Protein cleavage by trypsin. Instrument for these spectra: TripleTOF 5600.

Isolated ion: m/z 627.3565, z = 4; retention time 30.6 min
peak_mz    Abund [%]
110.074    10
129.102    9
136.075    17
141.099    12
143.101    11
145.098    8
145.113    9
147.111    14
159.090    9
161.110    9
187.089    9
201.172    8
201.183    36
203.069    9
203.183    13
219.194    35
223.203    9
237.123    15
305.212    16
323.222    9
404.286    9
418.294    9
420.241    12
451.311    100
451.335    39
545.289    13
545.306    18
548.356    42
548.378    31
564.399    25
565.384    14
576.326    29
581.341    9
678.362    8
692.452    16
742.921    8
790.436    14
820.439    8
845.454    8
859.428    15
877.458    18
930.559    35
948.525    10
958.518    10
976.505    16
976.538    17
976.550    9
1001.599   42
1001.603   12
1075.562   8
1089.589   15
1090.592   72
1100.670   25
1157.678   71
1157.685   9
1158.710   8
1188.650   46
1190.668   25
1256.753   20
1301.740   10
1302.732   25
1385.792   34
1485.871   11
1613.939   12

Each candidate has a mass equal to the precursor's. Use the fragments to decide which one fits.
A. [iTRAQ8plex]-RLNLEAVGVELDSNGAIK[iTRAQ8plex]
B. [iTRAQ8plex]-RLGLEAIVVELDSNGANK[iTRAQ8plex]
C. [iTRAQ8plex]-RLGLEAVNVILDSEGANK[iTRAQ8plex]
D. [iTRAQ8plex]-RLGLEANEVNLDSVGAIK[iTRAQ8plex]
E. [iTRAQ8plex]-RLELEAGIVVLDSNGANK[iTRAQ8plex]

[iTRAQ8plex]-RLNLEAVGVELDSNGAIK[iTRAQ8plex], listed as A. How many b and y ions match? 10 for A, 1 for B, 3 for C, 3 for D and 1 for E.

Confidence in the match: 99%
Fragment assignments: tag ion at 305.212, y1 at 451.311, y2 at 564.399, y4 at 692.452, b5 at 930.559, y16-NH3²⁺ at 958.518, b6 at 1001.603, b7 at 1100.670, b8 at 1157.685, b9 at 1256.753, b10 at 1385.792, b12 at 1613.939